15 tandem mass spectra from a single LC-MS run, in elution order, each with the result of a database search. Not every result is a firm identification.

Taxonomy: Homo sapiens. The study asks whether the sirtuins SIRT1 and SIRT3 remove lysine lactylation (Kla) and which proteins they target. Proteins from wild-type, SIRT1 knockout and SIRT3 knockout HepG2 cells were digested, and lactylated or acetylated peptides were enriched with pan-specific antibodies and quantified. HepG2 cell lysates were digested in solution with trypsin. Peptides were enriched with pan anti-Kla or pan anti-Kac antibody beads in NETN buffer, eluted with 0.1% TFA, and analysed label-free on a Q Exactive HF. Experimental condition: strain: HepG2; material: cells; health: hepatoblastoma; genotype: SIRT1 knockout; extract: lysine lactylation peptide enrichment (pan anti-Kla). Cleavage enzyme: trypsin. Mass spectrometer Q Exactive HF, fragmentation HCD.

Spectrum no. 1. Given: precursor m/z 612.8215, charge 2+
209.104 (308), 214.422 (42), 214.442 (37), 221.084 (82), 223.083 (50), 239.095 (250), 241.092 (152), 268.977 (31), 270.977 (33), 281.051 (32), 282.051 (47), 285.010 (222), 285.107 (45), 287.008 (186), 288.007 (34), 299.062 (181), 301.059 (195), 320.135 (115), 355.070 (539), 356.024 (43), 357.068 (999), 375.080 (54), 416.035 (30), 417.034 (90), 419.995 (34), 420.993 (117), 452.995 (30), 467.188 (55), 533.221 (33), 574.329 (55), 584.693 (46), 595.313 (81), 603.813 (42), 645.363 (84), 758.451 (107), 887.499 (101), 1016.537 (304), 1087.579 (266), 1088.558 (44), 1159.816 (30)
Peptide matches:
1. HAEELAAQK(lac)R	0.70
Matched peaks:
574.329	y4
645.363	y5
758.451	y6
887.499	y7
1016.537	y8
1087.579	y9
209.104	b2
467.188	b4
320.135	b3-H2O
603.813	p-H2O 2+

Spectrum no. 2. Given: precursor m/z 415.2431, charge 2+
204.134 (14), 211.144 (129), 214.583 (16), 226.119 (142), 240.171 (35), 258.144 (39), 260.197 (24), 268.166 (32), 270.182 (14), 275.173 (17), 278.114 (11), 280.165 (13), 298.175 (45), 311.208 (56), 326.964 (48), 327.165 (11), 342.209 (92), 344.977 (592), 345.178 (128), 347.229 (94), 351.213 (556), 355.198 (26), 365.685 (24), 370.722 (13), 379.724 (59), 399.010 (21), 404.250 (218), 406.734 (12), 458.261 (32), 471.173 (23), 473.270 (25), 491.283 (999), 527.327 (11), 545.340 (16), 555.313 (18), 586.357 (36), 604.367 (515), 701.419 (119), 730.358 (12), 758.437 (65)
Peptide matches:
1. AGPLSGK(lac)K	0.60
2. AGPLSGKK(lac)	0.15
Positional isomers that this scan does not fully resolve.
Matched peaks under the best match:
347.229	y2
404.250	y3
491.283	y4
604.367	y5
701.419	y6
351.213	y6 2+
758.437	y7
379.724	y7 2+
226.119	b3
473.270	y4-H2O
586.357	y5-H2O
342.209	y6-H2O 2+
370.722	y7-H2O 2+
211.144	internal-PL
258.144	internal-GK(lac)
268.166	internal-GPL
280.165	internal-PLS-H2O
298.175	internal-PLS
327.165	internal-SGK(lac)-H2O
345.178	internal-SGK(lac)
355.198	internal-GPLS
458.261	internal-LSGK(lac)
555.313	internal-PLSGK(lac)

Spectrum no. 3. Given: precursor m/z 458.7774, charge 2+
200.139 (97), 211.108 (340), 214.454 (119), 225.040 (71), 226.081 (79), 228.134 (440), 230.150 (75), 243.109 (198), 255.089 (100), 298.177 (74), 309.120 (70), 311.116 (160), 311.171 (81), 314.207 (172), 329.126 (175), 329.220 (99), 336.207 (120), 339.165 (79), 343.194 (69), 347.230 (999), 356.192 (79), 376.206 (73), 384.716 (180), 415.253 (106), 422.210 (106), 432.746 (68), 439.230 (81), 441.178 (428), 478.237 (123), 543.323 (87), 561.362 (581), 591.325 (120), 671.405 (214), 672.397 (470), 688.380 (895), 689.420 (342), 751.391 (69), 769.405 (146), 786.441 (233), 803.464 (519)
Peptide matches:
1. LNQTLK(lac)K	0.65
2. LNQTLKK(lac)	0.10
Positional isomers that this scan does not fully resolve.
Matched peaks under the best match:
347.230	y2
561.362	y4
689.420	y5
803.464	y6
228.134	b2
356.192	b3
329.220	y2-H2O
671.405	y5-H2O
672.397	y5-NH3
336.207	y5-H2O 2+
786.441	y6-NH3
211.108	b2-NH3
339.165	b3-NH3
439.230	b4-H2O
200.139	a2
243.109	internal-NQ
314.207	internal-LK(lac)
415.253	internal-TLK(lac)

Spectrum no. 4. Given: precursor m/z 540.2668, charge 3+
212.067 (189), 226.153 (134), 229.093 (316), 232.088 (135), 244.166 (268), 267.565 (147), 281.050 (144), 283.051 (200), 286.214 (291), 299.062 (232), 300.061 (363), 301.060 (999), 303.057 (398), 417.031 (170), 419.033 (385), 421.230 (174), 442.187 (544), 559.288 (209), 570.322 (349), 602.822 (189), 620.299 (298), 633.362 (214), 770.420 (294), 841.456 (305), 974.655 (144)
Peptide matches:
1. NNEGSYLAHTQGK(lac)K	0.40
Matched peaks:
633.362	y5
770.420	y6
841.456	y7
421.230	y7 2+
602.822	y10 2+
229.093	b2
212.067	b2-NH3

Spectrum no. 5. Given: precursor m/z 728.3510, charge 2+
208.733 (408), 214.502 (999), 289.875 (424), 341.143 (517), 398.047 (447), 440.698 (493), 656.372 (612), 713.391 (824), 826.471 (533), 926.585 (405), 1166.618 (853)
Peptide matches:
1. EC(cam)PDQLGPSPK(lac)R	0.40
Matched peaks:
656.372	y5
713.391	y6
826.471	y7
1166.618	y10
341.143	internal-PDQ

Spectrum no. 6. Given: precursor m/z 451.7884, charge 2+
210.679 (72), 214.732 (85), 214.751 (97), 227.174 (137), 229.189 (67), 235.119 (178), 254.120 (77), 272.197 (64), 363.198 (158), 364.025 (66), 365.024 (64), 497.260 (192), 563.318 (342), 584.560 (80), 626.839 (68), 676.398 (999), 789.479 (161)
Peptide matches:
1. LLTLVSTR	0.65
Matched peaks:
363.198	y3
676.398	y6
789.479	y7
227.174	b2

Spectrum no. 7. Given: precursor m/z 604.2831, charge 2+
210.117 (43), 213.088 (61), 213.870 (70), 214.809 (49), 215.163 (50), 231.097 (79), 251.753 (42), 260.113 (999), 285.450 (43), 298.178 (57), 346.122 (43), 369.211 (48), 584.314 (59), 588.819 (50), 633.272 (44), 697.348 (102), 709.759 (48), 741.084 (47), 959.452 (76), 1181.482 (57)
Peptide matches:
1. K(lac)PAGGVDFDET	0.40
Matched peaks:
298.178	b2
369.211	b3
697.348	b7
959.452	b9
231.097	y2-H2O
346.122	y3-H2O

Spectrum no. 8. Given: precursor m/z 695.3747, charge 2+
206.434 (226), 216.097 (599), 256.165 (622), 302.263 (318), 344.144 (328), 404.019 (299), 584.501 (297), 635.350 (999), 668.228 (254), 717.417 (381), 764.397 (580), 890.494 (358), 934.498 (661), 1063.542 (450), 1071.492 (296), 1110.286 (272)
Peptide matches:
1. LAAAEGLEPK(lac)YR	0.40
Matched peaks:
635.350	y4
764.397	y5
934.498	y7
1063.542	y8
256.165	b3

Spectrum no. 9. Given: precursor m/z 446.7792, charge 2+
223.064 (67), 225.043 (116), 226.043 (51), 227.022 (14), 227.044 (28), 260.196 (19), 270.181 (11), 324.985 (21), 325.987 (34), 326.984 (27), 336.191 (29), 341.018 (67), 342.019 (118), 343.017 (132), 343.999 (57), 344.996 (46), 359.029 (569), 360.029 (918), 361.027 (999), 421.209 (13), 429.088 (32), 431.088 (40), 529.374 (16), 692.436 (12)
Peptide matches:
1. K(lac)YGIVLK	0.40
Matched peaks:
260.196	y2
529.374	y5
692.436	y6
421.209	b3
336.191	a2

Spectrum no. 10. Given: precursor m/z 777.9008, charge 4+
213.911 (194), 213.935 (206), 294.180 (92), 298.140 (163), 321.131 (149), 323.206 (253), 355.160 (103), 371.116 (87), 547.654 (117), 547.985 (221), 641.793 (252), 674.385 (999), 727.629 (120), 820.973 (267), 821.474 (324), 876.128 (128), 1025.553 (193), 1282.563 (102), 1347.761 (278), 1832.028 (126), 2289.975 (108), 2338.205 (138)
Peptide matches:
1. DAPAESVAYHAQNNPPVPPKPQPK(lac)VQEK	0.30
Matched peaks:
1025.553	y8
1347.761	y11
674.385	y11 2+
820.973	y14 2+
547.654	y14 3+
355.160	b4
294.180	internal-PPV
298.140	internal-PAE
323.206	internal-PPK
547.985	y14 3+ M+1
821.474	y14 2+ M+1

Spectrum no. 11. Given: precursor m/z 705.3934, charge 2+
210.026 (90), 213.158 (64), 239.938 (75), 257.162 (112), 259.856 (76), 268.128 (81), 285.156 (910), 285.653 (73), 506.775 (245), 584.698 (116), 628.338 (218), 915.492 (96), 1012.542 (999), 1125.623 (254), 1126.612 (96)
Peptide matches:
1. NAVLPSK(lac)PLQDR	0.40
Matched peaks:
628.338	y5
915.492	y7
1012.542	y8
506.775	y8 2+
1125.623	y9
285.156	b3
268.128	b3-NH3
257.162	a3
213.158	internal-VL

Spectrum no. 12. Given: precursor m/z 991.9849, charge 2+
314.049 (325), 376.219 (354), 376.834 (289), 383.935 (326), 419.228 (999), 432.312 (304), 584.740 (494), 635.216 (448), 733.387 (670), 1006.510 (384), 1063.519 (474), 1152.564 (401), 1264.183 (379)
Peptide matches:
1. FAK(lac)SNGLEGSWSGNVTQK selected as M+1	0.25
2. FAK(lac)SN(deam)GLEGSWSGNVTQK	0.10
Either deamidation, or the instrument picked a heavier isotope.
Matched peaks under the best match:
376.219	y3
733.387	y7
1006.510	y9
419.228	b3
1063.519	b10

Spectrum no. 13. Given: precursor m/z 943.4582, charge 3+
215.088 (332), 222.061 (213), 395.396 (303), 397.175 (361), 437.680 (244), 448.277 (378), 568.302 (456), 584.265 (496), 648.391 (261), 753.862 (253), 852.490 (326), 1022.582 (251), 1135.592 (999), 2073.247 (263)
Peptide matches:
1. QGEVSK(lac)AASADSTTEGTPADGFTVLSTK selected as M+1	0.40
Matched peaks:
448.277	y4
648.391	y6
852.490	y8
1135.592	y11
568.302	y11 2+
753.862	y15-NH3 2+
397.175	b4-NH3

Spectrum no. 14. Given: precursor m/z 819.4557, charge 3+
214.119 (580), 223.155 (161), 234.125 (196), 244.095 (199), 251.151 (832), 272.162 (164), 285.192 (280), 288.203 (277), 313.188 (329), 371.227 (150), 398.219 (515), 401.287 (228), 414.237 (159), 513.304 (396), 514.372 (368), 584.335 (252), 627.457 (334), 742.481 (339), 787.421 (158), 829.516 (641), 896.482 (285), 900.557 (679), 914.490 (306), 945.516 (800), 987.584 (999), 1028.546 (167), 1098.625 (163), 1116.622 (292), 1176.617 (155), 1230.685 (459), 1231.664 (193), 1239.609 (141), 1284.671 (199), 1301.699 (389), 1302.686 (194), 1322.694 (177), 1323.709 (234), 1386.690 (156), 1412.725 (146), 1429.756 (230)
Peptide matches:
1. AAAVK(lac)ATQTLQANESASDILILR	0.90
Mods: lactylation on K5
Species: Homo sapiens
Matched peaks:
288.203	y2
401.287	y3
514.372	y4
627.457	y5
742.481	y6
829.516	y7
900.557	y8
987.584	y9
1116.622	y10
1230.685	y11
1301.699	y12
1429.756	y13
214.119	b3
313.188	b4
513.304	b5
584.335	b6
914.490	b9
1028.546	b20 2+
1098.625	y10-H2O
1284.671	y12-NH3
1412.725	y13-NH3
398.219	b8-H2O 2+
896.482	b9-H2O
1322.694	b13-H2O
1323.709	b13-NH3
285.192	a4
244.095	internal-NE
272.162	internal-K(lac)A
371.227	internal-AVK(lac)
414.237	internal-TLQA

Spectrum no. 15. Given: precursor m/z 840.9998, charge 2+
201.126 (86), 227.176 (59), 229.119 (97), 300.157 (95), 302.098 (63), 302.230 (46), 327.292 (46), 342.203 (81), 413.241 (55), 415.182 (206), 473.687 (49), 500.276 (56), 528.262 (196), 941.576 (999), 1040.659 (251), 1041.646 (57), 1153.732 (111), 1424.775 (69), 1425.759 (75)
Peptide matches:
1. LDADLLVPASVK(lac)VLR	0.35
Matched peaks:
941.576	y8
1040.659	y9
1153.732	y10
229.119	b2
300.157	b3
415.182	b4
528.262	b5
201.126	a2
227.176	internal-LL
302.098	internal-DAD
342.203	internal-DLL
413.241	internal-ADLL